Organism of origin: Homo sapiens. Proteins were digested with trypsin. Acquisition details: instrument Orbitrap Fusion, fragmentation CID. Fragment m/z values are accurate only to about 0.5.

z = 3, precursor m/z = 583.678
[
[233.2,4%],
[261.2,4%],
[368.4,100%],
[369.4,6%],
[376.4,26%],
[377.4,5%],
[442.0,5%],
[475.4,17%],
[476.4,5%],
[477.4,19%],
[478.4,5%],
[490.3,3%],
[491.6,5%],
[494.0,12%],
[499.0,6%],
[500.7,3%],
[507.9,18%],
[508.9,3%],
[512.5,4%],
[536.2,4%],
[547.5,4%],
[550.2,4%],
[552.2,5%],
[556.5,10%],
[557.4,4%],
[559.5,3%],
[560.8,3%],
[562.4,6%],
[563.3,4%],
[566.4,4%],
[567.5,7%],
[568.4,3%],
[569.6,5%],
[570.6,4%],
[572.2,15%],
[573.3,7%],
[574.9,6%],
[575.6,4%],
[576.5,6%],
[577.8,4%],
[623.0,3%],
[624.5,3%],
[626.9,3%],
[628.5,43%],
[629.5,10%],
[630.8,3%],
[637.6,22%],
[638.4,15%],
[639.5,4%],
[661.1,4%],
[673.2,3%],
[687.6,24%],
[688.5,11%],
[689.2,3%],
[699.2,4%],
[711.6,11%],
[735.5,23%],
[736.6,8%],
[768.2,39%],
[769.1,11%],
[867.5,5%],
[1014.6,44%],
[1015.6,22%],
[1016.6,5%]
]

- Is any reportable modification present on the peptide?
  Yes, modified as follows: a TMT 6/10/11-plex tag on K13.

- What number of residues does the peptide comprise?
  The peptide has 13 residues.

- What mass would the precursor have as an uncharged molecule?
  1748.012 Da, where the mass equals 3 times (m/z − 1.00728).

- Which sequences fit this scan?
  TILTTSHLFPYVK(tmt)
Confidence: firm

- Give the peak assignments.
  368.4 is y4 2+ | 376.4 is y1 | 377.4 is y1 isotope | 475.4 is y2 | 476.4 is y2 isotope | 507.9 is b9 2+ | 556.5 is b10 2+ | 661.1 is y9 2+ | 687.6 is b12 2+ | 711.6 is y10 2+ | 735.5 is y4 | 736.6 is y4 isotope | 768.2 is y11 2+ | 867.5 is b8 | 1014.6 is b9 | 1015.6 is b9 isotope